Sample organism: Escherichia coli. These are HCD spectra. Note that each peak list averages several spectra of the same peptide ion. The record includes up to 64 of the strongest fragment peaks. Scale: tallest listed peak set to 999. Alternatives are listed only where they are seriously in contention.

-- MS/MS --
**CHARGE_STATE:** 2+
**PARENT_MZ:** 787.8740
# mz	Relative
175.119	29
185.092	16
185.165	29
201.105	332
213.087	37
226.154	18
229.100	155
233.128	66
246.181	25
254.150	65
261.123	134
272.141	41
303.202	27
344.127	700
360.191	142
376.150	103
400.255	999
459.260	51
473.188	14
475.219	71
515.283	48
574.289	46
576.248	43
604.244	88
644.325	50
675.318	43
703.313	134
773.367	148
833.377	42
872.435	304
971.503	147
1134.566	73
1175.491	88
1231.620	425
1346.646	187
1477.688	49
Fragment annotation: int(DP-CO) at 185.092, a2 at 201.105, int(DP) at 213.087, b2 at 229.100, int(PY-CO) at 233.128, y2 at 246.181, int(PGV) at 254.150, int(PY) at 261.123, y3 at 303.202, b3 at 344.127, int(PYV) at 360.191, int(DPY) at 376.150, y4 at 400.255, int(PYVV) at 459.260, int(VEED) at 473.188, int(DPYV) at 475.219, y5 at 515.283, a5 at 576.248, b5 at 604.244, y6 at 644.325, a6 at 675.318, b6 at 703.313, y7 at 773.367, y8 at 872.435, y9 at 971.503, y10 at 1134.566, b10 at 1175.491, y11 at 1231.620, y12 at 1346.646, y13 at 1477.688
Interpretation: PMDPYVVEEDPGVK (confidence 99%)
Formula: C70H107N15O24S
Share of listed intensity explained: 96%
Cleavages seen: 12 of 13
Protein: Transaldolase A (talA, P0A867)
Location: 190-203
Organism: Escherichia coli